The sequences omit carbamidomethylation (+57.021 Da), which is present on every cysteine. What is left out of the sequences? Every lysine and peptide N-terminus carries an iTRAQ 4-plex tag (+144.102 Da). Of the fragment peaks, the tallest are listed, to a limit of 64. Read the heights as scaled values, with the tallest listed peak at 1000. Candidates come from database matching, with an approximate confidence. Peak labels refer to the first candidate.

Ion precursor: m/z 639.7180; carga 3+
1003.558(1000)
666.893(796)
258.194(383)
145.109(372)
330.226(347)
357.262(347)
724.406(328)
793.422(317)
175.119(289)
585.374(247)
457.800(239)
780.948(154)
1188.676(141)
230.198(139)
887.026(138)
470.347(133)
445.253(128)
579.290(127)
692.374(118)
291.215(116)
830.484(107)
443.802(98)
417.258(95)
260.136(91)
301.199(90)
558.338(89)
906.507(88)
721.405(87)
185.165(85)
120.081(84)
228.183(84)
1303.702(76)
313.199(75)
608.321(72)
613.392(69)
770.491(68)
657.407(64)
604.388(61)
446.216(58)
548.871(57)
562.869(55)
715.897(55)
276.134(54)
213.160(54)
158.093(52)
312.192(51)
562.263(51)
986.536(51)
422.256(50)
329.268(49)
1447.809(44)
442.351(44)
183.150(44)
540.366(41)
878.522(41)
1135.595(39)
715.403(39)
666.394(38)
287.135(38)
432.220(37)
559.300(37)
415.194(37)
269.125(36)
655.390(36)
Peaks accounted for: 120.081 (immonium F), 145.109 (whole tag), 158.093 (y1-17), 175.119 (y1), 185.165 (internal VI-28), 213.160 (internal VI), 230.198 (a1), 258.194 (b1), 276.134 (internal FQ), 287.135 (y2-17), 312.192 (internal PIT), 329.268 (a2), 330.226 (internal GK), 357.262 (b2), 415.194 (y3-17), 432.220 (y3), 442.351 (a3), 445.253 (internal N(deam)GK), 457.800 (b6^2), 470.347 (b3), 540.366 (internal GKPI), 558.338 (internal IN(deam)GK), 562.263 (y4-17), 562.869 (b8^2), 579.290 (y4), 585.374 (b4), 604.388 (b9-18^2), 613.392 (b9^2), 666.893 (y10^2), 692.374 (y5), 715.403 (y11-18^2), 715.897 (y11-17^2), 724.406 (y11^2), 780.948 (y12^2), 793.422 (y6), 830.484 (y13^2), 906.507 (y7), 986.536 (y8-17), 1003.558 (y8), 1447.809 (y11)
Rank 1: LVIN(deam)GKPITIFQER
Estimated probability: 99%
Alternative assignments: nothing close
Formula: C83[13C]6H149N21[15N]2O23
Theoretical neutral mass: 1916.1339 Da
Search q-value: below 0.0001
Precursor neutral mass: 1916.132 Da
Order not fixed by the main ion series: G5-K6, Q12-E13

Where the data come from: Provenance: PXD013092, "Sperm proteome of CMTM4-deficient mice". Origin (species): Mus musculus. The sample: material: sperm; itraq mix: Cmtm4 knockout and wild type. Proteolysis was carried out with trypsin. Measurements were performed with Q Exactive as the instrument.